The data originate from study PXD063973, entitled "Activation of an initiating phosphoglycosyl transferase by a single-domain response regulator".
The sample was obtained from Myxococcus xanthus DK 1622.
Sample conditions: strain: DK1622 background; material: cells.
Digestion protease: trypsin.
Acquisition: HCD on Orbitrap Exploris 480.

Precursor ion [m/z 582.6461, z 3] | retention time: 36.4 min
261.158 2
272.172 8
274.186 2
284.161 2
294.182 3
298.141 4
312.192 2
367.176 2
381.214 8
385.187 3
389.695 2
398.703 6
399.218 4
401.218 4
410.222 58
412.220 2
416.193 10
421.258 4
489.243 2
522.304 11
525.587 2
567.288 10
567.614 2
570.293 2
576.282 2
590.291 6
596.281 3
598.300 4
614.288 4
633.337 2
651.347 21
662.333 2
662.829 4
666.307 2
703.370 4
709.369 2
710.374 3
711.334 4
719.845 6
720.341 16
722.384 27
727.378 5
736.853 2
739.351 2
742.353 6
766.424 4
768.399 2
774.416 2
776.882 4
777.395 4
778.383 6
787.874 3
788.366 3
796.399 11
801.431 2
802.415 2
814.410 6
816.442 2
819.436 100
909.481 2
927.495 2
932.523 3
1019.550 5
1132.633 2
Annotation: 274.186 = y2; 421.258 = y3; 522.304 = y4; 651.347 = y5; 722.384 = y6; 819.436 = y7; 410.222 = y7^2+; 932.523 = y8; 1019.550 = y9; 1132.633 = y10; 416.193 = b3; 614.288 = b5; 727.378 = b6; 814.410 = b7; 927.495 = b8; 633.337 = y5-H2O; 801.431 = y7-H2O; 802.415 = y7-NH3; 401.218 = y7-H2O^2+; 596.281 = b5-H2O; 709.369 = b6-H2O; 796.399 = b7-H2O; 909.481 = b8-H2O; 294.182 = internal-PTL-H2O; 298.141 = internal-PAE; 312.192 = internal-PTL; 367.176 = internal-WPT-H2O; 385.187 = internal-WPT
Interpretation: TQWPTLSLPAETFVR 0.99
Calculated mass: 1744.9148 Da
Precursor mass error: +0.9 ppm
Explained intensity: 68%
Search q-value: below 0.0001
Taxon: Myxococcus xanthus
Precursor neutral mass: 1744.916 Da
Probable second peptide in the scan: ILAGEVMEMALTAENR (3+), giving 489.243 = y4; 590.291 = y5; 703.370 = y6; 774.416 = y7